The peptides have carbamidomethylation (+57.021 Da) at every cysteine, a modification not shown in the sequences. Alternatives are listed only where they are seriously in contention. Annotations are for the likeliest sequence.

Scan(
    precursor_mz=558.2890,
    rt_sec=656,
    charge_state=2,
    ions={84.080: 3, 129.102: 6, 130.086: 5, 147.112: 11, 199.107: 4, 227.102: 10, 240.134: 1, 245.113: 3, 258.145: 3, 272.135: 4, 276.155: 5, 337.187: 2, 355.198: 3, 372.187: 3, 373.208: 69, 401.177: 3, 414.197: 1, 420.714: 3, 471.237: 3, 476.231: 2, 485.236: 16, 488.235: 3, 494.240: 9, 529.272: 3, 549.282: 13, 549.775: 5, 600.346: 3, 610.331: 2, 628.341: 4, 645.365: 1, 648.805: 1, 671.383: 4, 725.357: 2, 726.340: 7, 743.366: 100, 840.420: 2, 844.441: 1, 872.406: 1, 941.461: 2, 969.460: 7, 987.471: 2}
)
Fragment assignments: 84.080: imm. K-NH3, 129.102: y1-H2O, 130.086: y1-NH3, 147.112: y1, 199.107: int PE-CO, 227.102: int PE, 258.145: y2-H2O, 272.135: b2, 276.155: y2, 355.198: y3-H2O, 372.187: b6^2, 373.208: y3, 401.177: b3, 420.714: b7^2, 471.237: y8-H2O^2, 476.231: b8-H2O^2, 485.236: b8^2, 488.235: y4, 529.272: b4, 549.282: p-H2O^2, 549.775: p-NH3^2, 600.346: a5, 610.331: b5-H2O, 628.341: b5, 725.357: b6-H2O, 726.340: b6-NH3, 743.366: b6, 840.420: b7, 844.441: y7, 941.461: y8-H2O, 969.460: b8
Plausible peptides:
* RDEKVDPEK	99%
Mods: none | Calculated mass: 1114.5619 Da | Matched intensity: 92% | Protein's organism: Pisum sativum | Observed mass: 1114.563 Da | Order taken from the database: R1-D2

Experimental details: Material from Lathyrus oleraceus was analysed. Experimental condition: material: chloroplast membrane fraction; extract: sucrose gradient membrane fraction, in-gel tryptic digest. enzyme=trypsin. Instrument of acquisition: Orbitrap Eclipse.